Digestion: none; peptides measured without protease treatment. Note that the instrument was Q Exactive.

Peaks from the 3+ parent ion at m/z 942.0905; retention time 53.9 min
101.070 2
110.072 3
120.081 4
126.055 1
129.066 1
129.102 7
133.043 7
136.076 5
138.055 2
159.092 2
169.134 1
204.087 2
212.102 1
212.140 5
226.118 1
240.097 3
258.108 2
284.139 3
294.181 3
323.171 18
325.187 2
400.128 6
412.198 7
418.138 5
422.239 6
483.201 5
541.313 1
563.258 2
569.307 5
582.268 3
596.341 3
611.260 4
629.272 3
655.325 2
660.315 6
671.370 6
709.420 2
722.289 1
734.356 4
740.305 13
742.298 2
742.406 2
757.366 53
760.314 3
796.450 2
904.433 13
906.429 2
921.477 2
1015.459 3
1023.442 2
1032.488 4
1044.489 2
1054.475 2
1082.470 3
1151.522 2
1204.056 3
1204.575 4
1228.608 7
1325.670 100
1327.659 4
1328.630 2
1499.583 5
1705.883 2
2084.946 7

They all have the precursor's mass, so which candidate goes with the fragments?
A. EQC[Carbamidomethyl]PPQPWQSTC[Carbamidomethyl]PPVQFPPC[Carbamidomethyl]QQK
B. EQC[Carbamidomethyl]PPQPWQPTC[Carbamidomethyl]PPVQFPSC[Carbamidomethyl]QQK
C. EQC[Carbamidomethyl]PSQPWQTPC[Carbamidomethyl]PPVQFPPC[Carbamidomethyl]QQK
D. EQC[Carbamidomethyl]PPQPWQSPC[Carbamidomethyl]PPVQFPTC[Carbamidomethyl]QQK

A

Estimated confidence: near certain
Peaks accounted for: {"Q immonium": 101.070, "F immonium": 120.081, "y1-H2O": 129.102, "C(cam) immonium": 133.043, "W immonium": 159.092, "int PQ": 226.118, "b2-H2O": 240.097, "b2": 258.108, "int PW": 284.139, "int PPV": 294.181, "int PPQ": 323.171, "int PVQ": 325.187, "b3-H2O": 400.128, "int QPW": 412.198, "b3": 418.138, "int PPVQ": 422.239, "int QC[Carbamidomethyl]PP": 483.201, "y4": 563.258, "int PPVQF": 569.307, "int PPC[Carbamidomethyl]QQ": 611.260, "y5": 660.315, "b6-H2O": 722.289, "int PPQPWQ": 734.356, "b6": 740.305, "y6": 757.366, "y7": 904.433, "y8-NH3": 1015.459, "b8": 1023.442, "y8": 1032.488, "y20²⁺": 1204.056, "y10": 1228.608, "y11": 1325.670, "b12": 1499.583, "y17": 2084.946}